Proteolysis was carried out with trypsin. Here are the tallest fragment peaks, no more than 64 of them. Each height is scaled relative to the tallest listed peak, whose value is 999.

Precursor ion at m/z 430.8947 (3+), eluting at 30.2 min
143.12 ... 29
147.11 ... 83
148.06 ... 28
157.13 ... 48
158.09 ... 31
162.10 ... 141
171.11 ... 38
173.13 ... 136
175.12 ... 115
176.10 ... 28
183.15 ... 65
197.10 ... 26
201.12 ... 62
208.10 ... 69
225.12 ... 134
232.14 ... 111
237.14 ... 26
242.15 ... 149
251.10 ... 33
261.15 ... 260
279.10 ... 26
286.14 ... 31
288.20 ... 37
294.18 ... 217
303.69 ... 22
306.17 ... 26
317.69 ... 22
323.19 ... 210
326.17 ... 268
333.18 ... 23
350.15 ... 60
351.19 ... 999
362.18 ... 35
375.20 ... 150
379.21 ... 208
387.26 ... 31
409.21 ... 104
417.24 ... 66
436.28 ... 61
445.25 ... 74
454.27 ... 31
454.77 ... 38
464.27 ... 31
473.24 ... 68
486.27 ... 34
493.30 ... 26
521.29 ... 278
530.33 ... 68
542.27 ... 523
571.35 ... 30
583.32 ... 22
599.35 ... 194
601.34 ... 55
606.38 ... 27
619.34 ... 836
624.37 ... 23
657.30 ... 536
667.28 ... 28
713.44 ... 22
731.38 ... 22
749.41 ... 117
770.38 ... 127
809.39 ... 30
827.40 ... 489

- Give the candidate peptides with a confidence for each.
  RGHIGLDYFGR [0.99]

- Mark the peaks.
  351.19 [b3], 657.30 [y5], 542.27 [y4], 827.40 [y7], 521.29 [b5], 261.15 [b5^2], 323.19 [a3], 379.21 [y3], 375.20 [b7^2], 770.38 [y6], 749.41 [b7], 175.12 [y1], 232.14 [y2], 436.28 [a4], 171.11 [int. IG], 362.18 [y3-17], 251.10 [int. DY-28], 464.27 [b4], 286.14 [int. GLD], 158.09 [y1-17], 809.39 [y7-18], 143.12 [int. IG-28], 176.10 [b3^2], 279.10 [int. DY], 493.30 [a5], 197.10 [b2-17], 333.18 [b3-18], 317.69 [b6^2]

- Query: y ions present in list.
  y1, y2, y3, y4, y5, y6 and y7.

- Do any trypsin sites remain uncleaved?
  1 missed, following R1.

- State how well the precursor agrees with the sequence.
  The computed m/z is 430.8949; the error is therefore -0.5 ppm.